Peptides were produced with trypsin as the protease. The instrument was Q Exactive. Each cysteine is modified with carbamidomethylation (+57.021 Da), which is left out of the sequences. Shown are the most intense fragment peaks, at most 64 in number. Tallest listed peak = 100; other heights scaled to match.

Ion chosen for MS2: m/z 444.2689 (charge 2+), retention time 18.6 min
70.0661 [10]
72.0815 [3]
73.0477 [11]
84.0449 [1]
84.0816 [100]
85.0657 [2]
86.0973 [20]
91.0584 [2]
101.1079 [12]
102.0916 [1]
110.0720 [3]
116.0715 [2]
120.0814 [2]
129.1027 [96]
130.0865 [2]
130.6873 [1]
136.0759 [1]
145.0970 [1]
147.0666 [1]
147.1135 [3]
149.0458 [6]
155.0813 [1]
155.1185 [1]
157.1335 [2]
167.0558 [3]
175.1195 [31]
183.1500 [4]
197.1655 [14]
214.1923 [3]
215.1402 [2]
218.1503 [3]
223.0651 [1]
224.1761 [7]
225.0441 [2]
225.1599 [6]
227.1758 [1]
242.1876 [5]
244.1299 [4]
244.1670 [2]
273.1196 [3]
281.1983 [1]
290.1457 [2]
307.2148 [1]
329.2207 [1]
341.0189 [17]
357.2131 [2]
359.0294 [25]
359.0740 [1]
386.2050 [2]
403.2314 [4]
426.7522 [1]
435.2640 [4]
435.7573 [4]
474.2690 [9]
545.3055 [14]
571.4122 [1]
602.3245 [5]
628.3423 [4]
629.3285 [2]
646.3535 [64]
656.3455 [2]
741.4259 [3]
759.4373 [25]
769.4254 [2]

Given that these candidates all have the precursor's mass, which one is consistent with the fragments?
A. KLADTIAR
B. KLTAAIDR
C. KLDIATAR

Option B.

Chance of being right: 99%
Annotated peaks: 84.0816: imm. K-NH3 | 86.0973: imm. L/I | 101.1079: a1 | 175.1195: y1 | 214.1923: a2 | 224.1761: b2-H2O | 225.1599: b2-NH3 | 242.1876: b2 | 244.1299: internal TAA | 273.1196: y2-NH3 | 290.1457: y2 | 357.2131: b7(2+) | 386.2050: y3-NH3 | 403.2314: y3 | 435.2640: precursor-H2O(2+) | 435.7573: precursor-NH3(2+) | 474.2690: y4 | 545.3055: y5 | 628.3423: y6-H2O | 629.3285: y6-NH3 | 646.3535: y6 | 741.4259: y7-H2O | 759.4373: y7